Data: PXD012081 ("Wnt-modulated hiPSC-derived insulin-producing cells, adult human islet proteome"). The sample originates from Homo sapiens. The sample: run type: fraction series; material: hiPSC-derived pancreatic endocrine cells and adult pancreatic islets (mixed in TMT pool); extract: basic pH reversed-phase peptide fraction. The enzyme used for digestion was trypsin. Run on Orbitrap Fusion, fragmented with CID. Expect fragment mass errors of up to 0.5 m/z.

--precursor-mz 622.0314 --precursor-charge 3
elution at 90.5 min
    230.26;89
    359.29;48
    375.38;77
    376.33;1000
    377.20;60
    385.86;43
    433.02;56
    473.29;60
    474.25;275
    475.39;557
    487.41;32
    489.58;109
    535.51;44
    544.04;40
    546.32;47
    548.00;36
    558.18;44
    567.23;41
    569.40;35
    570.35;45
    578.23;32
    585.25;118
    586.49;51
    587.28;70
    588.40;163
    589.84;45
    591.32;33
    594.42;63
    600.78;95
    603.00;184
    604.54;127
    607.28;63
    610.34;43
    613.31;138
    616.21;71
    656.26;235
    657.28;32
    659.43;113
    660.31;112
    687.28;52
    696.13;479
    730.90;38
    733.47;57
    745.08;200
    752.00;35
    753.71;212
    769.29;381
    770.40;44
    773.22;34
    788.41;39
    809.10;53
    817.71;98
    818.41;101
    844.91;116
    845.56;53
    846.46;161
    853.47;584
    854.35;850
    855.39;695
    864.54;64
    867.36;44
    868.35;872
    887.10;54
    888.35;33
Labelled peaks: 376.33 = y1 +K(tmt) | 733.47 = y2 +K(tmt) | 864.54 = y3 +M | 489.58 = y4 2+ +L | 546.32 = y5 2+ +N | 603.00 = y6 2+ +L | 696.13 = y8 2+ +GE | 753.71 = y9 2+ +D | 474.25 = b2 +(tmt)-ED | 745.08 = b9 2+ | 846.46 = y3-H2O | 377.20 = y1 iso1
Candidate peptides:
#1 (tmt)-EDGELNLMK(tmt)K(tmt) [99%]
Mods: a TMT 6/10/11-plex tag on the N-terminus, a TMT 6/10/11-plex tag on K9 and a TMT 6/10/11-plex tag on K10
Formula: C73[13C]12H145N16[15N]3O24S
Calculated monoisotopic mass: 1863.0744 Da
Share of listed intensity explained: 29%
Bond coverage: 8 of 9
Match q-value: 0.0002
Protein match: FACT complex subunit SPT16 (SUPT16H, Q9Y5B9)
Location: 176-185
Protein's organism: Homo sapiens
Order not fixed by the main ion series: G3-E4